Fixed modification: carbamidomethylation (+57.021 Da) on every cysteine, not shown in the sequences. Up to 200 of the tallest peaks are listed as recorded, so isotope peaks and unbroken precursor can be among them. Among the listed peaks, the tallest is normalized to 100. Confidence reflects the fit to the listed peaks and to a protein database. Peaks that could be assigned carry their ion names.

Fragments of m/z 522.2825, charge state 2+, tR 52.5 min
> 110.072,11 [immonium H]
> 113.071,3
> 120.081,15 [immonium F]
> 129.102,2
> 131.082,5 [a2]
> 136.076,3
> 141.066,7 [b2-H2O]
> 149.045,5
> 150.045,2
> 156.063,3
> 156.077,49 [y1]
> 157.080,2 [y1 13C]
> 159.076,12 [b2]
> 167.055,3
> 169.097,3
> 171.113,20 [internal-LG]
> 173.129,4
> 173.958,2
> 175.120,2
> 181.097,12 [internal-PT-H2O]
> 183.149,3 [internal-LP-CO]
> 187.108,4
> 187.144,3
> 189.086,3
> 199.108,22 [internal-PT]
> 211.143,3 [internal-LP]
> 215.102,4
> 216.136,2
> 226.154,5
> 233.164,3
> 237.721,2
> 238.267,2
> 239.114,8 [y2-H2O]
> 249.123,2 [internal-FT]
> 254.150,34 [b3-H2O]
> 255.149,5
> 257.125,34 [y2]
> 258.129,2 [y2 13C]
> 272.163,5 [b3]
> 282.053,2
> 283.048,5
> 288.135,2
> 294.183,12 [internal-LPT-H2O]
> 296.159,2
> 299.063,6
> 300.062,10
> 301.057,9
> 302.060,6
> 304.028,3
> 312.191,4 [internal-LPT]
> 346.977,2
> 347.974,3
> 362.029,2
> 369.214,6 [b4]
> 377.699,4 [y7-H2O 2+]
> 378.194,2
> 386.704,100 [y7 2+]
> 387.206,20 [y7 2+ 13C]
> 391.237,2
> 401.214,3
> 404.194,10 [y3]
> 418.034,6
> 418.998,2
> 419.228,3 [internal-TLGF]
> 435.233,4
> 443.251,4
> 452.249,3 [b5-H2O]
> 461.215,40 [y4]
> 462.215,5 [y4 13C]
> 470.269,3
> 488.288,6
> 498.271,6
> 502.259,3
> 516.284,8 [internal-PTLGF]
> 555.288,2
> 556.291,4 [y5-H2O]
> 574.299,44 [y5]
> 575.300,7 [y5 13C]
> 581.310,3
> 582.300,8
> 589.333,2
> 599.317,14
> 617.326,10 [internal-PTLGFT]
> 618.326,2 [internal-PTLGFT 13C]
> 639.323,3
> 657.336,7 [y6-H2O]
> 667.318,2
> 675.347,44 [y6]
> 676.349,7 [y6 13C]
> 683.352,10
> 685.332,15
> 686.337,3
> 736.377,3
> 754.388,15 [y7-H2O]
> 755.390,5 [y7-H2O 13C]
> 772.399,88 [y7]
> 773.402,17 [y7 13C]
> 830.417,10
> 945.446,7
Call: ASLPTLGFTH (99%)
PTMs: none | Formula: C48H74N12O14 | Calculated mass: 1042.5447 Da | Matched intensity: 75% | Bonds covered: 8 of 9 | Protein's organism: Homo sapiens | Precursor neutral mass: 1042.550 Da | Order not fixed by the main ion series: A1-S2

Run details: Origin (species): Homo sapiens. The enzyme used for digestion was trypsin. Acquisition: HCD on Q Exactive.